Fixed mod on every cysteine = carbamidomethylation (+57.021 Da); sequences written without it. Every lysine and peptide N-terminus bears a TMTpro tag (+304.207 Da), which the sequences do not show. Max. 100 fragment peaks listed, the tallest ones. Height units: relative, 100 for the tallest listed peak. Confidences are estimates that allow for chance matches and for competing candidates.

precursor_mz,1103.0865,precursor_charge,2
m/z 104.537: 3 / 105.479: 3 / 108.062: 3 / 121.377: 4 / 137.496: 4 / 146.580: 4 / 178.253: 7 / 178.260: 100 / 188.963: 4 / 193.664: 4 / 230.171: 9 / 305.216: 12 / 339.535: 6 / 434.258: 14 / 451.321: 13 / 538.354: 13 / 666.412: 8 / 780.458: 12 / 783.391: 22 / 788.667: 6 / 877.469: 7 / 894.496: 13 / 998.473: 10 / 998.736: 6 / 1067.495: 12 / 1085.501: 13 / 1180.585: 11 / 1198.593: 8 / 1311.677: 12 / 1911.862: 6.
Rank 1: ESFDSQSLINNQSK [99%]
Modifications: only the fixed ones
Formula: C82[13C]14H155N21[15N]4O33
Mass error: +0.6 ppm
Backbone bonds with an ion: 10 of 13
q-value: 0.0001
From protein: Sorbin and SH3 domain containing 2 (Sorbs2, D3Z0N2)
Residues: 40-53
Taxon: Mus musculus
Measured neutral mass: 2204.158 Da
Order taken from the database: S2-D4, S5-Q6
Labelled peaks: 451.321 y1, 538.354 y2, 666.412 y3, 780.458 y4, 894.496 y5, 434.258 b1, 783.391 b4, 998.473 b6, 1085.501 b7, 1198.593 b8, 1311.677 b9, 877.469 y5-NH3, 1067.495 b7-H2O, 1180.585 b8-H2O, 305.216 tag ion

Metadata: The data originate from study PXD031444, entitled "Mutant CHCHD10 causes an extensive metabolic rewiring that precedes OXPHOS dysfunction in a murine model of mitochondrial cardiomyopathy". The sample comes from Mus musculus. The sample: material: heart. The enzyme used for digestion was trypsin. Acquisition: HCD on Orbitrap Fusion Lumos.